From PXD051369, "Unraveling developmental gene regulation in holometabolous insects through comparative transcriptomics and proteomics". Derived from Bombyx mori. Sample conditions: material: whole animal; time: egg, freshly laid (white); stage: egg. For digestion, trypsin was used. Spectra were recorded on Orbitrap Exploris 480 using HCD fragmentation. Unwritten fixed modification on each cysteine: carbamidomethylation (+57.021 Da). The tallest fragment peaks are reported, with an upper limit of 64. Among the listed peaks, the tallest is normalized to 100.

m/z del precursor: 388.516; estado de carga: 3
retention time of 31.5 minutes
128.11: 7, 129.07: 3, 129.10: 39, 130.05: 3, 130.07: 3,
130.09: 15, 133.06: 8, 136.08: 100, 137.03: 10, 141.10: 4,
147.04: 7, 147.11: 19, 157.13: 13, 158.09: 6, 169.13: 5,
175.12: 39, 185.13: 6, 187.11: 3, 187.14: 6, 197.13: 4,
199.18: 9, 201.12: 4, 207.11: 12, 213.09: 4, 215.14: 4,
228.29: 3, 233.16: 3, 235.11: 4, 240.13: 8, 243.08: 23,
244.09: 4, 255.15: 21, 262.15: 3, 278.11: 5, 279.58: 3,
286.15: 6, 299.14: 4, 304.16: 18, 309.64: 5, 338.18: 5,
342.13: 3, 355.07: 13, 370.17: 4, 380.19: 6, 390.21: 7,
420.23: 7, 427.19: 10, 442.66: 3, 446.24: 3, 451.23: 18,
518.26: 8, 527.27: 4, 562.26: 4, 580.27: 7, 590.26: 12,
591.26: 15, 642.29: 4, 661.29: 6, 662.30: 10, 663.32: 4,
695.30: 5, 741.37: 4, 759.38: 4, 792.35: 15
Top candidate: DQKPDEFER
Certainty: very high, 99%
PTMs: none; Share of listed intensity explained: 20%; Backbone bonds with an ion: 7 of 8; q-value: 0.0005; From protein: CHK kinase-like domain-containing protein (101744771, A0A8R2DNN7); Organism: Bombyx mori; Order not fixed by the main ion series: D1-Q2
Peak annotations:
ion	m/z
y1	175.12
y2	304.16
y3	451.23
y6	792.35
y4	580.27
y1-NH3	158.09
y2-H2O	286.15
y5	695.30
y4-H2O	562.26
b2	244.09